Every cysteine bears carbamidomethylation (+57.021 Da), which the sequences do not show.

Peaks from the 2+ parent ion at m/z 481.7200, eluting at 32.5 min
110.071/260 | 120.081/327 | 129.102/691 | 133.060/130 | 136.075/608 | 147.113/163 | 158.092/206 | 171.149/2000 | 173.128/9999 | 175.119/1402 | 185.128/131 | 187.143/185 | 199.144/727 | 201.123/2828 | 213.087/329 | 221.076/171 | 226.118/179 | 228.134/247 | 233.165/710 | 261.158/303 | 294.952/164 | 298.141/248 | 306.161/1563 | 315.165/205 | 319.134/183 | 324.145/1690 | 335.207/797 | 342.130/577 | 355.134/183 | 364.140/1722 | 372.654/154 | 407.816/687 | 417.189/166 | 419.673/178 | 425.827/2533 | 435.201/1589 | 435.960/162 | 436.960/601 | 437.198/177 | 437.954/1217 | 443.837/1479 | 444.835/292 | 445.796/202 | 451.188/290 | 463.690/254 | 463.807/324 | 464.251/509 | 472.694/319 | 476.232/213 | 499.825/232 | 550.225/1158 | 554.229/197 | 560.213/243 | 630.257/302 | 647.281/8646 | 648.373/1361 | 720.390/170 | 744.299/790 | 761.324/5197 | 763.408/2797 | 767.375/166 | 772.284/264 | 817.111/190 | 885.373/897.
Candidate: SLNPDEMR picked at isotope +1
ID confidence: fairly high, 90%
Elemental formula: C38H64N12O15S; Species: Homo sapiens; Measured neutral mass: 961.425 Da (M+1 peak); Stretches of unproven order: S1-L2
Annotation: 158.092 -> y1-NH3, 173.128 -> a2, 175.119 -> y1, 201.123 -> b2, 213.087 -> internal-PD, 228.134 -> internal-LN, 298.141 -> b3-NH3, 306.161 -> y2, 315.165 -> b3, 324.145 -> y5 2+, 342.130 -> internal-PDE, 372.654 -> y6-NH3 2+, 417.189 -> y3-H2O, 435.201 -> y3, 550.225 -> y4, 630.257 -> y5-NH3, 647.281 -> y5, 744.299 -> y6-NH3, 761.324 -> y6

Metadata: The material is from Homo sapiens. Enzyme: trypsin. Fragmentation type: HCD.